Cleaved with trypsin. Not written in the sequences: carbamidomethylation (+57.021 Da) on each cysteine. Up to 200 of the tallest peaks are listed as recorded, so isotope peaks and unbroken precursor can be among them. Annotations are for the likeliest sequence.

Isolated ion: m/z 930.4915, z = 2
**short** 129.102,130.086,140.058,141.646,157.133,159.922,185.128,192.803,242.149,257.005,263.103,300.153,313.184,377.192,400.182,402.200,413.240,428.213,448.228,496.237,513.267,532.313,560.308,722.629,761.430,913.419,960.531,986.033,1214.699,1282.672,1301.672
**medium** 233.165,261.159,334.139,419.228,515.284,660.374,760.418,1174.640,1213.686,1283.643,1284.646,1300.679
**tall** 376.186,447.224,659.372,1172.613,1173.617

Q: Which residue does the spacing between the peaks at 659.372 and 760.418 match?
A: gap=101.046; residue=threonine (T); residue mass=101.048

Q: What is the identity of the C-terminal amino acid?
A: The residue is lysine (K).

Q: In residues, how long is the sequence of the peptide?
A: Its length is 17 residues.

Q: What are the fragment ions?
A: y1-H2O+ at 129.102, y1-NH3+ at 130.086, internal AI-CO at 157.133, internal AI at 185.128, a2+ at 233.165, internal IQ at 242.149, b2+ at 261.159, internal FD at 263.103, internal DAI at 300.153, internal FDA at 334.139, b3+ at 376.186, b3+ iso1 at 377.192, internal PSSQ at 400.182, a4+ at 419.228, internal DAIQ at 428.213, b4+ at 447.224, b4+ iso1 at 448.228, internal PSSQI at 513.267, a5+ at 532.313, b5+ at 560.308, y6+ at 659.372, y6+ iso1 at 660.374, y7+ at 760.418, y9+ at 960.531, y11+ at 1172.613, y11+ iso1 at 1173.617, y12-H2O+ at 1282.672, y12-NH3+ at 1283.643, y12-NH3+ iso1 at 1284.646, y12+ at 1300.679, y12+ iso1 at 1301.672

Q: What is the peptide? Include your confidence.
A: IFDAIQPDTVTPSSQIK
Confidence in the match: confident, 99%

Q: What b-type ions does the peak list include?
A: b2, b3, b4 and b5.